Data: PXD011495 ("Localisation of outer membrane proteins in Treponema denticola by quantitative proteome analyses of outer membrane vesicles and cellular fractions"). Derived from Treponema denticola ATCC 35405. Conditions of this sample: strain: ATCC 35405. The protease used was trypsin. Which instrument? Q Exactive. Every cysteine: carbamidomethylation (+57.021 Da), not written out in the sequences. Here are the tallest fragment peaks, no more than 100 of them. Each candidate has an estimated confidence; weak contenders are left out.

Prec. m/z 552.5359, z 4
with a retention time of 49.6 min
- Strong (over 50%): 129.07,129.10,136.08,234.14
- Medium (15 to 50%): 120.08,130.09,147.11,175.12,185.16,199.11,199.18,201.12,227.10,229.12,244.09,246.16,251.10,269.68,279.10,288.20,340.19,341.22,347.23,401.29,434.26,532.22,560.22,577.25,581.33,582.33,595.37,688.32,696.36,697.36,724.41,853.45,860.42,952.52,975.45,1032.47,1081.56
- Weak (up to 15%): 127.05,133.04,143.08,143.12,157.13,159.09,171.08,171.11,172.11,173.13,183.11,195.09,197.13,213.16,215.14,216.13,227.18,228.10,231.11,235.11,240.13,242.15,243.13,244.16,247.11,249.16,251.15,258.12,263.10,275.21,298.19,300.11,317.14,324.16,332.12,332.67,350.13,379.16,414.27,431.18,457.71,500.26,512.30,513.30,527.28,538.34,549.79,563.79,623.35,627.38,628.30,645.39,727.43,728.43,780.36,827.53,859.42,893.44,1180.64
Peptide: CRNEKPELVEVEEGHLIR, 0.99
PTMs: only the fixed ones | Monoisotopic mass: 2206.1165 Da | Error: -0.9 ppm | Backbone bonds with an ion: 15 of 17 | Source protein: Oligopeptide/dipeptide ABC transporter, ATP-binding protein (TDE_1068, F7IU52) | Measured neutral mass: 2206.114 Da | Residues whose order the peaks leave open: C1-R2, P6-E7
Ions assigned: y1 +R 175.12; y2 +I 288.20; y3 +L 401.29; y4 +H 538.34; y4++ 269.68; y5 +G 595.37; y5++ 298.19; y6 +E 724.41; y7 +E 853.45; y8 +V 952.52; y9 +E 1081.56; y10 +V 1180.64; b2 +CR 317.14; b3 +N 431.18; b4 +E 560.22; b5 +K 688.32; b7++ +PE 457.71; b9++ +LV 563.79; b2-NH3 300.11; a1 133.04; PEL internal 340.19